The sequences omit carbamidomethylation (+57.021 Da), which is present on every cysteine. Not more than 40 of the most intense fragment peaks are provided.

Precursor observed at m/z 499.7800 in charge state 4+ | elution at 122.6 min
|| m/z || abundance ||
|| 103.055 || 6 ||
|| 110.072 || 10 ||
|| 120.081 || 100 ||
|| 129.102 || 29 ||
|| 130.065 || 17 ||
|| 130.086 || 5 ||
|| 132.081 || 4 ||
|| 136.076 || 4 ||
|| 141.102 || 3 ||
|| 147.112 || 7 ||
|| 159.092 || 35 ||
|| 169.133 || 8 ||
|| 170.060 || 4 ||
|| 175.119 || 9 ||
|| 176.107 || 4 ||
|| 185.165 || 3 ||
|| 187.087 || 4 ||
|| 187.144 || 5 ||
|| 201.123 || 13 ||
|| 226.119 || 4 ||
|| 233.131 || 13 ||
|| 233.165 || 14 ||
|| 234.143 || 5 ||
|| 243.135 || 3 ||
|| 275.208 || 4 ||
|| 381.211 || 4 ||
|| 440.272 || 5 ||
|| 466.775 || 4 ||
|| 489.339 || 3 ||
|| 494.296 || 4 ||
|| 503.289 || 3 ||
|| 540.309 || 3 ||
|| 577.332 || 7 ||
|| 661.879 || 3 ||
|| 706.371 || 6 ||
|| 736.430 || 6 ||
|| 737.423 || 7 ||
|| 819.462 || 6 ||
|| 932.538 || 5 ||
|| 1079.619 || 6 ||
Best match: FLDLWNKFLLEHHKR (99%)
PTMs: none
Chemical formula: C96H142N26O21
Share of listed intensity explained: 56%
Protein match: DCN1-like protein 1 (DCUN1D1, Q96GG9)
Observed mass: 1995.091 Da
Residues the ladder does not order: F1-L4, W5-K7, H13-K14
Interpreted peaks: y1 = 175.119, y3 = 440.272, y4 = 577.332, y5 = 706.371, y6 = 819.462, y7 = 932.538, y7++ = 466.775, y8 = 1079.619, y8++ = 540.309, y11+++ = 503.289, a2 = 233.165, int LE = 243.135, imm(H) = 110.072, imm(F) = 120.081, imm(W) = 159.092

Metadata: Organism(s): Homo sapiens. Proteolytic enzyme: trypsin. Spectra were acquired by HCD fragmentation.